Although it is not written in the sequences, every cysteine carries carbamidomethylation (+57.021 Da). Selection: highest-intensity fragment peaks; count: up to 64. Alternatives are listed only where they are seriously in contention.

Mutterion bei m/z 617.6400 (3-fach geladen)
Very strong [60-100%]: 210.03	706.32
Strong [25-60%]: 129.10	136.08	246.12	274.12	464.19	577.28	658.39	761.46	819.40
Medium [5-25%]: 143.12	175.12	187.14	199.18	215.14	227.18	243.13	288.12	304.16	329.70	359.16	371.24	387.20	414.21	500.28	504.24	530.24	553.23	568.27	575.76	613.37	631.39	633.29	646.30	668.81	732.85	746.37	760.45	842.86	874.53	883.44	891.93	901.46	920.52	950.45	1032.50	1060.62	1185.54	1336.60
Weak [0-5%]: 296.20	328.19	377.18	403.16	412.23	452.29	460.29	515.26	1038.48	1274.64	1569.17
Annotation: {"175.12": "y1+ +R", "304.16": "y2+ +E", "464.19": "y3+ +C", "577.28": "y4+ +I", "706.32": "y5+ +E", "819.40": "y6+ +I", "950.45": "y7+ +M", "1336.60": "y11+", "668.81": "y11++", "732.85": "y12++ +K", "274.12": "b2+ +SW", "387.20": "b3+ +I", "901.46": "b8+", "1032.50": "b9+ +M", "1274.64": "b11+ +IE", "246.12": "a2+", "403.16": "int EIC", "414.21": "int KPGM"}
Interpretation: SWIKPGMTMIEICER
How sure: 99%
Mods: only the fixed ones | Theoretical neutral mass: 1849.8889 Da | Precursor error: +5.0 ppm | Matched intensity: 38% | Bond coverage: 10 of 14 | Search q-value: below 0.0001 | Protein match: Methionine aminopeptidase 2 (map-2, H1UBK1) | Protein positions: 173-187 | Precursor neutral mass: 1849.898 Da

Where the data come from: The sample originates from Caenorhabditis elegans. The sample: material: whole worms; extract: tryptic digest of worm lysate. Proteins were cut into peptides with trypsin. MS instrument: Q Exactive.